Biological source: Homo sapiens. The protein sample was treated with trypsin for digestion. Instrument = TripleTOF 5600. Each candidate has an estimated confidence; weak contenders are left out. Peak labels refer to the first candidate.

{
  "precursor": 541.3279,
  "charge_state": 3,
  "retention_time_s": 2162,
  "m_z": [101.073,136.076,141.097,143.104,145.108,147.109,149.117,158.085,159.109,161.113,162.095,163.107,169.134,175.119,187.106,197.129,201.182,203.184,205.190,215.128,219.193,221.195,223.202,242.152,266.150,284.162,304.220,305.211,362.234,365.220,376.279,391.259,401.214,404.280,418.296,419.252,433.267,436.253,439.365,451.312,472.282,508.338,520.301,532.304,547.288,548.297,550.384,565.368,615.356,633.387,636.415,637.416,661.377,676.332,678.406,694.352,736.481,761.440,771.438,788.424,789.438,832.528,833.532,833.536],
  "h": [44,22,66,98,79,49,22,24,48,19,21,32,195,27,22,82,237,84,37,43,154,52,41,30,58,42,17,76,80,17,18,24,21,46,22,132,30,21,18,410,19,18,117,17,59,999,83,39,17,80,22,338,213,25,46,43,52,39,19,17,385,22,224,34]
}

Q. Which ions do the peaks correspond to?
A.
m/z 169.13: int PV-CO
m/z 187.11: int VS
m/z 197.13: int PV
m/z 305.21: intact tag
m/z 362.23: b1
m/z 391.26: a2
m/z 419.25: b2
m/z 451.31: y1
m/z 520.30: a3
m/z 548.30: b3
m/z 550.38: y2
m/z 633.39: a4
m/z 637.42: y3
m/z 661.38: b4
m/z 736.48: y4
m/z 761.44: a5
m/z 771.44: b5-H2O
m/z 789.44: b5
m/z 833.54: y5

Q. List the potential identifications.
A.
#1 [iTRAQ8plex]-GGEIQPVSVK[iTRAQ8plex] (0.99)